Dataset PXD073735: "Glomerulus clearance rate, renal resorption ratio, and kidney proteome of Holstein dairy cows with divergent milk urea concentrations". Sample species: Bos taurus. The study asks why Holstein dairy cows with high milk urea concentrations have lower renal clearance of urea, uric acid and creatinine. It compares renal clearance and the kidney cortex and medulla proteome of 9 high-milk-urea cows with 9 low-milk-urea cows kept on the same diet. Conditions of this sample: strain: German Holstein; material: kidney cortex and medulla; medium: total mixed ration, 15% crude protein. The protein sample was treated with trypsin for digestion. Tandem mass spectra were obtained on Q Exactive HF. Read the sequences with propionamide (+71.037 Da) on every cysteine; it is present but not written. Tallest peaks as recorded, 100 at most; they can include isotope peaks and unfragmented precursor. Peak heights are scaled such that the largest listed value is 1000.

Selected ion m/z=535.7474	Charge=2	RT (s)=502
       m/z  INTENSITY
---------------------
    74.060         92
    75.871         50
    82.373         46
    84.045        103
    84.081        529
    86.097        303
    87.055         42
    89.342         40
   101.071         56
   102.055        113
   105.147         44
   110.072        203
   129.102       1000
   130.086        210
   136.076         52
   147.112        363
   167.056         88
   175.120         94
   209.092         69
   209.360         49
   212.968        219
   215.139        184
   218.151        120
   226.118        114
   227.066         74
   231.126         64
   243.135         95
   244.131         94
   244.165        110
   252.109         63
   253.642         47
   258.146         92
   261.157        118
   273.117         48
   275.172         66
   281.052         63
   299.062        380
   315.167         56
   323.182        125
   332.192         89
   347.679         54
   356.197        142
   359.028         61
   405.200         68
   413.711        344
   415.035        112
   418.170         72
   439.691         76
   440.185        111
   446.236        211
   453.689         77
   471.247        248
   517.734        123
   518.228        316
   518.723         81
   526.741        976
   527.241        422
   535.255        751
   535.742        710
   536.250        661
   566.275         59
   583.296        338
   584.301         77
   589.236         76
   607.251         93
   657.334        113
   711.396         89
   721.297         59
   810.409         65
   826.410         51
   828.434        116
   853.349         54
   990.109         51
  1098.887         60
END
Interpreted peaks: {"84.05": "imm(E-H2O)", "84.08": "imm(K-NH3)", "87.06": "imm(N)", "102.06": "a1", "110.07": "imm(H)", "129.10": "y1-H2O", "130.09": "y1-NH3", "147.11": "y1", "218.15": "y2", "227.07": "b2-H2O", "315.17": "y3-NH3", "332.19": "y3", "347.68": "y6-NH3²⁺", "356.20": "y6²⁺", "405.20": "y7-NH3²⁺", "413.71": "y7²⁺", "418.17": "b7-H2O²⁺", "446.24": "y4", "453.69": "b8-H2O²⁺", "526.74": "precursor-H2O²⁺", "527.24": "precursor-H2O²⁺ isotope", "566.28": "y5-NH3", "583.30": "y5", "584.30": "y5 isotope", "607.25": "b5-H2O", "711.40": "y6", "721.30": "b6-H2O", "826.41": "y7", "853.35": "b7"}
ID: EDDKHNNAK
Probability correct: 0.99
PTMs: none
Source protein: Plastin-3 (PLS3, A7E3Q8)
Residues: 579-587
Observed mass: 1069.480 Da
Cleavage: one end was not made by the enzyme
Order taken from the database: E1-D2